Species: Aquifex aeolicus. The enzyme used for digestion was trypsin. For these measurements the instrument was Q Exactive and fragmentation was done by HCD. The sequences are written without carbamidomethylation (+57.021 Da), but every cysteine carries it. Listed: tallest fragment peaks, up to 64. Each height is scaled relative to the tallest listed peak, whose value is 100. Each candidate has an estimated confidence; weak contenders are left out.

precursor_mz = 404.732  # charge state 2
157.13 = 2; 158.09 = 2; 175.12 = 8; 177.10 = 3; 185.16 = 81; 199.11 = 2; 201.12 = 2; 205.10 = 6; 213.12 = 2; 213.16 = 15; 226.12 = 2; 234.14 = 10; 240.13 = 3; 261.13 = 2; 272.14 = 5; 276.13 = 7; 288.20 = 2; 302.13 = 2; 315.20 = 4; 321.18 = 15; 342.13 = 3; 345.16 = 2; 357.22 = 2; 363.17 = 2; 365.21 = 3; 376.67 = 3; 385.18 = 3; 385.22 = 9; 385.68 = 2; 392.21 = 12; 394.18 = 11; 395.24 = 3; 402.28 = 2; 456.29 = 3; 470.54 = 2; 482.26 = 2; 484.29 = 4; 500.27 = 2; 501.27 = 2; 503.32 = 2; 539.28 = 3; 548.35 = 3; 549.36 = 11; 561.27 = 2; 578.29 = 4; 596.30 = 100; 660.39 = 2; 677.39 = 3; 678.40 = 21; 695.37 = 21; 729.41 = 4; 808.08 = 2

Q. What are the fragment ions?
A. 234.14 y(2) | 321.18 y(3) | 392.21 y(4) | 539.28 y(5) | 596.30 y(6) | 695.37 y(7) | 213.16 b(2) | 578.29 y(6)-H2O | 185.16 a(2) | 177.10 internal GF-CO | 205.10 internal GF | 276.13 internal GFA | 363.17 internal GFAS

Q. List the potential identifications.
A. LVGFASSK
Estimated confidence: 99%

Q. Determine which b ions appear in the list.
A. b2.

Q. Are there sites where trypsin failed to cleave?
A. None.

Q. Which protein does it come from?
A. DNA-directed RNA polymerase subunit beta (rpoB, O67762), residues 298 to 305.

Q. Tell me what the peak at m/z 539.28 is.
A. m/z 539.28: y(5), the last 5 residues (FASSK), charge 1+.